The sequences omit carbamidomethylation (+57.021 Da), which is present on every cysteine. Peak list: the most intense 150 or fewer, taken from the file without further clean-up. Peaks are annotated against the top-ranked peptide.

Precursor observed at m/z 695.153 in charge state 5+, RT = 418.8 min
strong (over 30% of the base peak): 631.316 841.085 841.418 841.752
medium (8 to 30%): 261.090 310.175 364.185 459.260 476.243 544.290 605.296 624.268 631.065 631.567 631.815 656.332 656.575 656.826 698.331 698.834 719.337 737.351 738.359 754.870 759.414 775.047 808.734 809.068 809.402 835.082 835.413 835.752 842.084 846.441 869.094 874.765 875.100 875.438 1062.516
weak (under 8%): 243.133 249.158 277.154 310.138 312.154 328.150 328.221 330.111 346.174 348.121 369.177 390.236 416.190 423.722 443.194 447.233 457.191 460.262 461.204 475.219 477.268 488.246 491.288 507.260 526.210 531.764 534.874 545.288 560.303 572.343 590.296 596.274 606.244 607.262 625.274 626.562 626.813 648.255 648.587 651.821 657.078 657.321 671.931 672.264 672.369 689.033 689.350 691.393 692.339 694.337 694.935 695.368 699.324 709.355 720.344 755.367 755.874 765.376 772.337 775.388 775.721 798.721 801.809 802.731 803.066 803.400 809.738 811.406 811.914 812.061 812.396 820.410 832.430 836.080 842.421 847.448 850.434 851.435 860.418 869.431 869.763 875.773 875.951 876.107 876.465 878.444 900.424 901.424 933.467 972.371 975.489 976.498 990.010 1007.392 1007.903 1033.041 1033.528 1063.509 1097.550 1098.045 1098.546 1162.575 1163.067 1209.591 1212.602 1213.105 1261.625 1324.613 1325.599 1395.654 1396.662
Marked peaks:
y2: 310.175
y3: 447.233
y4: 544.290
y6: 759.414
y7: 846.441
y7++: 423.722
y8: 975.489
y8++: 488.246
y9: 1062.516
y9++: 531.764
y10: 1209.591
y10++: 605.296
y11: 1324.613
y12: 1395.654
y12++: 698.331
y13++: 754.870
y14++: 811.406
y19++: 1097.550
y20+++: 775.047
y21++: 1212.602
y21+++: 808.734
y22+++: 841.085
y23+++: 874.765
b2: 261.090
b3: 348.121
b4: 461.204
b5: 624.268
b6: 737.351
b7: 850.434
b3-H2O: 330.111
b4-H2O: 443.194
b6-H2O: 719.337
b7-H2O: 832.430
b8-H2O: 933.467
a5: 596.274
a6: 709.355
internal-IY-CO: 249.158
internal-IY: 277.154
internal-PTE-H2O: 310.138
internal-PTE: 328.150
internal-LIT: 328.221
internal-SIY-H2O: 346.174
internal-SIY: 364.185
internal-IYL: 390.236
internal-PTEE: 457.191
internal-SIYL: 477.268
internal-YLIT: 491.288
y4 iso1: 545.288
b5 iso1: 625.274
y12++ iso1: 698.834
b6-H2O iso1: 720.344
b6 iso1: 738.359
y13++ iso1: 755.367
y13++ iso2: 755.874
y20+++ iso1: 775.388
y20+++ iso2: 775.721
y21+++ iso1: 809.068
y21+++ iso2: 809.402
y21+++ iso3: 809.738
y14++ iso1: 811.914
y22+++ iso1: 841.418
y22+++ iso2: 841.752
y22+++ iso3: 842.084
y7 iso1: 847.448
b7 iso1: 851.435
y23+++ iso1: 875.100
y23+++ iso2: 875.438
y23+++ iso3: 875.773
y8 iso1: 976.498
y19++ iso1: 1098.045
y19++ iso2: 1098.546
y21++ iso1: 1213.105
y12 iso1: 1396.662
ID: MESIYLITPTEESIDKIIADFSESSKPHYK - 99%
Modifications: none
Calculated monoisotopic mass: 3470.7167 Da
Cleavages seen: 22 of 29
Precursor neutral mass: 3470.729 Da
Residues the ladder does not order: M1-E2, E12-K16, S25-K26, Y29-K30

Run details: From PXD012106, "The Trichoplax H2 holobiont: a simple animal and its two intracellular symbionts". Organism: Trichoplax sp. H2. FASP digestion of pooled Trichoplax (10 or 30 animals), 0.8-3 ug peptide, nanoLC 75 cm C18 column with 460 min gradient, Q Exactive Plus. Conditions of this sample: material: whole animals. Digestion enzyme: trypsin. MS2 fragmentation method: HCD.